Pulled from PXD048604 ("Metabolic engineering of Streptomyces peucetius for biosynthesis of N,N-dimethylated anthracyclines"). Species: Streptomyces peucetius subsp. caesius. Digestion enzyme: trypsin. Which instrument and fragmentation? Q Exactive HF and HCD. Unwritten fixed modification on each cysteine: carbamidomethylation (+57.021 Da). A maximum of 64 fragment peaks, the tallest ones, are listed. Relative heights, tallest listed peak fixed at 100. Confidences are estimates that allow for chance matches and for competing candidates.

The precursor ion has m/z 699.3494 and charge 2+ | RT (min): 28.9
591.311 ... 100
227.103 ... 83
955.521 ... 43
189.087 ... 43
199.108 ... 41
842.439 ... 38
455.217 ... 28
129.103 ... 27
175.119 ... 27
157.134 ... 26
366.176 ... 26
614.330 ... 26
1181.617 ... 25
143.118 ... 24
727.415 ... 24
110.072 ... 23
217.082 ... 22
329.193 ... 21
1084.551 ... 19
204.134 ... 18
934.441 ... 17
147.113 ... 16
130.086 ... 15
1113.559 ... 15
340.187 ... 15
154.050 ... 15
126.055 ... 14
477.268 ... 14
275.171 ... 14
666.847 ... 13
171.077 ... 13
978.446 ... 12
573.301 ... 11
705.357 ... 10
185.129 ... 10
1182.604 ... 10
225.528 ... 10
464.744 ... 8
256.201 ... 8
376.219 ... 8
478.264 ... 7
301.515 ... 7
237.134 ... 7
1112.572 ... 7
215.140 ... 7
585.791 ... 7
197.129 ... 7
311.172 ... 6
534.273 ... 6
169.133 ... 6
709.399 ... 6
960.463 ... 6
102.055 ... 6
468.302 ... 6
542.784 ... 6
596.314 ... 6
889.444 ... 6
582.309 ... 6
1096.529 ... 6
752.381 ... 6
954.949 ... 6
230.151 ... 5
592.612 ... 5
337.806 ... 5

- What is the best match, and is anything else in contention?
  SEPEIDIHTTAGK 0.99

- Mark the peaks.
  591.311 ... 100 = y11^2+
227.103 ... 83 = int EP
955.521 ... 43 = y9
189.087 ... 43 = a2
199.108 ... 41 = int EP-CO
842.439 ... 38 = y8
455.217 ... 28 = int PEID
129.103 ... 27 = y1-H2O
175.119 ... 27 = ?
157.134 ... 26 = ?
366.176 ... 26 = int DIH
614.330 ... 26 = y6
1181.617 ... 25 = y11
143.118 ... 24 = ?
727.415 ... 24 = y7
110.072 ... 23 = imm H
217.082 ... 22 = b2
329.193 ... 21 = ?
1084.551 ... 19 = ?
204.134 ... 18 = y2
934.441 ... 17 = ?
147.113 ... 16 = y1
130.086 ... 15 = y1-NH3
1113.559 ... 15 = ?
340.187 ... 15 = int PEI
154.050 ... 15 = ?
126.055 ... 14 = ?
477.268 ... 14 = y5
275.171 ... 14 = y3
666.847 ... 13 = ?
171.077 ... 13 = ?
978.446 ... 12 = ?
573.301 ... 11 = ?
705.357 ... 10 = int PEIDIH
185.129 ... 10 = ?
1182.604 ... 10 = ?
225.528 ... 10 = ?
464.744 ... 8 = ?
256.201 ... 8 = ?
376.219 ... 8 = y4
478.264 ... 7 = y9^2+
301.515 ... 7 = ?
237.134 ... 7 = ?
1112.572 ... 7 = ?
215.140 ... 7 = ?
585.791 ... 7 = ?
197.129 ... 7 = ?
311.172 ... 6 = ?
534.273 ... 6 = y10-NH3^2+
169.133 ... 6 = ?
709.399 ... 6 = y7-H2O
960.463 ... 6 = ?
102.055 ... 6 = imm E
468.302 ... 6 = ?
542.784 ... 6 = y10^2+
596.314 ... 6 = y6-H2O
889.444 ... 6 = ?
582.309 ... 6 = y11-H2O^2+
1096.529 ... 6 = ?
752.381 ... 6 = ?
954.949 ... 6 = ?
230.151 ... 5 = ?
592.612 ... 5 = ?
337.806 ... 5 = ?

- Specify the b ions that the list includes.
  b2.